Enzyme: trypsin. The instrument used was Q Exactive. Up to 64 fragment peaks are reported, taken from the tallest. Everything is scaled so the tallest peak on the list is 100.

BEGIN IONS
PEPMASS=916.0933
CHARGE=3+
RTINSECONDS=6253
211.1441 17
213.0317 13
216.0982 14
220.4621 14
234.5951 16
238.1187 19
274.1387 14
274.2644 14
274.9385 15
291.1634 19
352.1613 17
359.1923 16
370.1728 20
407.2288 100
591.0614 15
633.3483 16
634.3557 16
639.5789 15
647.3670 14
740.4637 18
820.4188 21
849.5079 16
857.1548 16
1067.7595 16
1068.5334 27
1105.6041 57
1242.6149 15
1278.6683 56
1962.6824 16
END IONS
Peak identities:
407.2288 → y3
1278.6683 → y11
1068.5334 → y9
820.4188 → y7
370.1728 → int. PGTN
634.3557 → y5
Best hit: TC(cam)ASMQSWFPGTNPLTFADNLPYK
Estimated confidence: about even
Not ruled out: none found
Measured neutral mass: 2745.258 Da